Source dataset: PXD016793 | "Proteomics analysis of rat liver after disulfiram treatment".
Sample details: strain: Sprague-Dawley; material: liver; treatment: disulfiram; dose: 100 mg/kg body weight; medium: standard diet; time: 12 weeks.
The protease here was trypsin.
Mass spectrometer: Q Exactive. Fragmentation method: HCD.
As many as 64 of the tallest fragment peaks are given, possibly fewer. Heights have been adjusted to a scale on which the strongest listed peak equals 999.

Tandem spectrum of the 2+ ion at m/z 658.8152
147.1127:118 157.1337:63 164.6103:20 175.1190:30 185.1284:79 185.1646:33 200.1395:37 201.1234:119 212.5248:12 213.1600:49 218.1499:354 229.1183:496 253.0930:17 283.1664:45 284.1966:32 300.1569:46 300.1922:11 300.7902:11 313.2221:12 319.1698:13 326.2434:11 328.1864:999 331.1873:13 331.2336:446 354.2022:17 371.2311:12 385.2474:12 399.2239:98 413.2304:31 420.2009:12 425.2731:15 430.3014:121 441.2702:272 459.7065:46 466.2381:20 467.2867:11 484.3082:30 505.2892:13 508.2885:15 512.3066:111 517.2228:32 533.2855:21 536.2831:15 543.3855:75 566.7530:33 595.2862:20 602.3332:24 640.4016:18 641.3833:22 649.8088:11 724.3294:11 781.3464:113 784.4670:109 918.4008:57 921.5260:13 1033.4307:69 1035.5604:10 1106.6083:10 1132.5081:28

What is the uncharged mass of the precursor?
1315.616 Da, calculated as (m/z − 1.00728) × 2.

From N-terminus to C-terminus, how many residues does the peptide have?
Peptide length = 12 residues.

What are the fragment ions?
y(1)	175.1190
y(3)	319.1698
y(4)	466.2381
y(5)	595.2862
y(6)	724.3294
y(7)	781.3464
y(8)	918.4008
y(8)++	459.7065
y(9)	1033.4307
y(9)++	517.2228
y(10)	1132.5081
y(10)++	566.7530
b(2)	185.1284
b(3)	284.1966
b(4)	399.2239
b(5)	536.2831
a(2)	157.1337
a(4)	371.2311
a(5)	508.2885
p-H2O++	649.8088

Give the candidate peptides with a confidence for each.
ALVDHGEEFSGR, probability 0.99